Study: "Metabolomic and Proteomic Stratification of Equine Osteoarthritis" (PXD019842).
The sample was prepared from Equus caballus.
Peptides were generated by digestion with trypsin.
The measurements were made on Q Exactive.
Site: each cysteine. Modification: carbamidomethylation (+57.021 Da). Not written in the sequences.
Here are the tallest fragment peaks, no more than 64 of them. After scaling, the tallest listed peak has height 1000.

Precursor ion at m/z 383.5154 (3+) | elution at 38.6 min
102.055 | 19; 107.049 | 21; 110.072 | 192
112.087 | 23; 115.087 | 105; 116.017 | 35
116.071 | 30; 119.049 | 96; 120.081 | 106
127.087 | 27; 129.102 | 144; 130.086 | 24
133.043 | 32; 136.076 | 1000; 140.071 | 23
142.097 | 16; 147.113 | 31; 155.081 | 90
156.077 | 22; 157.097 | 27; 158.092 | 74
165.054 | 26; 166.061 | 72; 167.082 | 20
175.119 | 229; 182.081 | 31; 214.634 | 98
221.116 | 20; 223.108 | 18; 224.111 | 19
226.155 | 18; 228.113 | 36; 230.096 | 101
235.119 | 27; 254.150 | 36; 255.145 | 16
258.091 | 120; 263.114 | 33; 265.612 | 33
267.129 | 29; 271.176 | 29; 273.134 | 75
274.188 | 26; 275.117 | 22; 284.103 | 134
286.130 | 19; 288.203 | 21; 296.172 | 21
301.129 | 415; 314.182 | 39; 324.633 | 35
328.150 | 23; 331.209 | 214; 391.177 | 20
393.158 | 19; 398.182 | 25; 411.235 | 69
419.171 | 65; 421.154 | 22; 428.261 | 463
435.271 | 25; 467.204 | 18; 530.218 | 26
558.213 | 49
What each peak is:
* 175.119 = y1+ +R
* 274.188 = y2+ +V
* 331.209 = y3+ +G
* 428.261 = y4+ +P
* 214.634 = y4++
* 301.129 = b2+ +YH
* 398.182 = b3+ +P
* 558.213 = b4+ +C
* 158.092 = y1-NH3+
* 314.182 = y3-NH3+
* 411.235 = y4-NH3+
* 273.134 = a2+
* 530.218 = a4+
* 127.087 = internal PG-CO
* 129.102 = internal GV-CO
* 155.081 = internal PG
* 157.097 = internal GV
* 230.096 = internal PC-CO
* 235.119 = internal HP
* 254.150 = internal PGV
* 258.091 = internal PC
* 421.154 = internal PCY
* 110.072 = imm. H
* 112.087 = imm. R-NH3
* 133.043 = imm. C(cam)
* 136.076 = imm. Y
Proposed peptide: YHPCYPGVR (confident, 99%)
Chemical formula: C52H73N15O13S | Cleavages seen: 7 of 8 | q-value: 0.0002 | From protein: Thrombospondin-4 (THBS4, F7E0P3) | Position in protein: 332-340 | Taxon: Equus caballus | Observed mass: 1147.524 Da | Residues whose order the peaks leave open: Y1-H2